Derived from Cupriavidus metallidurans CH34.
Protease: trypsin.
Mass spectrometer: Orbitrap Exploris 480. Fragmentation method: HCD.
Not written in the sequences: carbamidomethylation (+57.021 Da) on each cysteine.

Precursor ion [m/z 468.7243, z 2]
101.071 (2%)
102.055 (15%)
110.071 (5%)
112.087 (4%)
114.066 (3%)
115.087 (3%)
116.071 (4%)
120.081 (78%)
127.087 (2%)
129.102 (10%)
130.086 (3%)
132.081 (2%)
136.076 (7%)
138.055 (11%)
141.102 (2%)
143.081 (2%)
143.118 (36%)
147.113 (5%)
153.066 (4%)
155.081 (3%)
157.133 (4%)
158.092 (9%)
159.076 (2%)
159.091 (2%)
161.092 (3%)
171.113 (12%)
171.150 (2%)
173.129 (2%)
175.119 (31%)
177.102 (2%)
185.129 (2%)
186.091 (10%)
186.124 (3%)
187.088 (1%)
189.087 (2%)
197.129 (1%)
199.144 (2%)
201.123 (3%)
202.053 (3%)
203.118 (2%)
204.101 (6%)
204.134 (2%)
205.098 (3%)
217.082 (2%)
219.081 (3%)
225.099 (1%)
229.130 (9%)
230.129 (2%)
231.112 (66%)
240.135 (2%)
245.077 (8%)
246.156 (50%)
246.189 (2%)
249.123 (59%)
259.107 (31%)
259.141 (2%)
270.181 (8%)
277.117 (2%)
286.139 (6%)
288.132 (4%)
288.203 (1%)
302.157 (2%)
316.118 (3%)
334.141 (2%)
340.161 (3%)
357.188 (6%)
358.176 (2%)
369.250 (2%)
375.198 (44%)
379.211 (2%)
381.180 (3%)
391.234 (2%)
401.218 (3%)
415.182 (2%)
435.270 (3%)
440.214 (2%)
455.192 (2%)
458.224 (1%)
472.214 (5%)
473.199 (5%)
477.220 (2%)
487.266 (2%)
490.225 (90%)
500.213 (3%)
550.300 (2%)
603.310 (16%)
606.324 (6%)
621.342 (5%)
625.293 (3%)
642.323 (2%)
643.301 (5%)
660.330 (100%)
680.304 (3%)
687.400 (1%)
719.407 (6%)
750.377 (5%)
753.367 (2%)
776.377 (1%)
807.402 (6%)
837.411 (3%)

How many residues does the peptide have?
Length: 8 residues.

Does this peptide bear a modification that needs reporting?
None.

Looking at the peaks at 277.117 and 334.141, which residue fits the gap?
They sit 57.024 apart, and that matches glycine (G) (residue mass 57.021).

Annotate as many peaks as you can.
[(175.12, "y1 +R"), (246.16, "y2 +A"), (375.20, "y3 +E"), (490.23, "y4 +D"), (603.31, "y5 +L"), (302.16, "y5(2+)"), (660.33, "y6 +G"), (807.40, "y7 +F"), (277.12, "b2 +EF"), (334.14, "b3 +G"), (158.09, "y1-17"), (229.13, "y2-17"), (357.19, "y3-18"), (358.18, "y3-17"), (472.21, "y4-18"), (473.20, "y4-17"), (642.32, "y6-18"), (643.30, "y6-17"), (259.11, "b2-18"), (102.06, "a1"), (249.12, "a2"), (143.12, "int GL-28"), (171.11, "int GL"), (177.10, "int FG-28"), (205.10, "int FG"), (217.08, "int DE-28"), (245.08, "int DE"), (286.14, "int GLD"), (415.18, "int GLDE"), (112.09, "immonium R-17"), (120.08, "immonium F")]

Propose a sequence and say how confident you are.
EFGLDEAR (high)

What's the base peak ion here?
m/z 660.330 is assigned as y6, that is, the last 6 residues (GLDEAR), charge 1+.